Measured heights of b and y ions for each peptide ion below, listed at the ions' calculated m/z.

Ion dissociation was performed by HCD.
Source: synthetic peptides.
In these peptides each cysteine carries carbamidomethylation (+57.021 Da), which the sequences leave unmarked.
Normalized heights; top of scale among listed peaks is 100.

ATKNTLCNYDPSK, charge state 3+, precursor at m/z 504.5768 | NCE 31
147.1128 19 y1+
173.0921 11 b2+
234.1448 9 y2+
258.6425 3 b5++
301.1870 46 b3+
315.1845 3 b6++
331.1976 100 y3+
415.2299 4 b4+
442.1844 8 y7++
446.2245 18 y4+
516.2776 39 b5+
533.7529 2 b9++
609.2878 22 y5+
629.3617 14 b6+
670.3192 17 y11++
720.8430 10 y12++
723.3308 37 y6+
789.3923 4 b7+
883.3615 50 y7+
903.4353 3 b8+
996.4455 2 y8+
1097.4932 2 y9+
1211.5361 4 y10+

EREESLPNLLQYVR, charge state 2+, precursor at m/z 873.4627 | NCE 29
175.1190 25 y1+
274.1874 2 y2+
286.1510 8 b2+
415.1936 3 b3+
437.2507 3 y3+
501.7902 2 y8++
534.7697 7 b9++
544.2361 19 b4+
565.3093 6 y4+
591.3117 3 b10++
631.2682 3 b5+
655.3409 3 b11++
678.3933 6 y5+
736.8726 3 b12++
744.3522 19 b6+
791.4774 2 y6+
808.9414 100 y13++
841.4050 2 b7+
905.5203 2 y7+
955.4479 9 b8+
1002.5731 62 y8+
1068.5320 10 b9+
1115.6571 9 y9+
1181.6161 12 b10+
1202.6892 22 y10+
1309.6747 10 b11+
1331.7318 10 y11+
1460.7744 19 y12+
1472.7380 3 b12+
1571.8064 11 b13+

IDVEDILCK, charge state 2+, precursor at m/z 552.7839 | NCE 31
147.1128 9 y1+
229.1183 100 b2+
307.1435 86 y2+
328.1867 13 b3+
420.2275 55 y3+
438.7284 4 y7++
457.2293 12 b4+
533.3116 20 y4+
572.2562 20 b5+
648.3385 51 y5+
685.3403 10 b6+
777.3811 68 y6+
798.4244 1 b7+
876.4495 81 y7+
991.4765 88 y8+

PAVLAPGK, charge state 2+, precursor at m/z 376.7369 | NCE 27
147.1128 17 y1+
169.0972 63 b2+
204.1343 8 y2+
268.1656 28 b3+
301.1870 100 y3+
372.2242 33 y4+
381.2496 7 b4+
452.2867 9 b5+
485.3082 32 y5+
584.3766 55 y6+
655.4138 63 y7+

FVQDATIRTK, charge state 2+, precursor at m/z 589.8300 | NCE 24
147.1128 18 y1+
247.1441 32 b2+
375.2027 21 b3+
404.2616 5 y3+
466.7616 100 y8++
490.2296 32 b4+
516.2958 17 y9++
517.3456 5 y4+
561.2667 4 b5+
618.3933 25 y5+
689.4304 32 y6+
804.4574 53 y7+
932.5160 65 y8+

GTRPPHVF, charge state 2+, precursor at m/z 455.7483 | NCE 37
159.0764 6 b2+
166.0863 37 y1+
206.6188 6 b4++
255.1452 16 b5++
265.1547 12 y2+
315.1775 55 b3+
323.6746 76 b6++
373.2088 5 b7++
402.2136 4 y3+
412.2303 19 b4+
499.2664 2 y4+
509.2831 6 b5+
596.3191 6 y5+
646.3420 100 b6+
752.4202 2 y6+

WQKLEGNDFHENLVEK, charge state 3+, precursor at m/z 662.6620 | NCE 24
147.1128 17 y1+
276.1554 10 y2+
315.1452 28 b2+
434.7298 10 y7++
486.2327 3 b8++
508.2640 30 y8++
556.3242 6 b4+
602.3508 3 y5+
628.2964 6 b10++
651.3097 56 y11++
685.3668 5 b5+
715.8309 18 y12++
731.3934 8 y6+
749.8391 3 b12++
772.3730 43 y13++
806.3812 10 b13++
836.4205 100 y14++
855.9153 14 b14++
856.4312 11 b7+
868.4523 9 y7+
900.4498 12 y15++
920.4366 11 b15++
971.4581 13 b8+

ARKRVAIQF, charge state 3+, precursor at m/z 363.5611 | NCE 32
166.0863 89 y1+
228.1455 2 b2+
256.6744 13 b4++
306.2086 9 b5++
341.7272 100 b6++
398.2692 62 b7++
462.2985 53 b8++
512.3416 2 b4+
682.4471 10 b6+
795.5312 2 b7+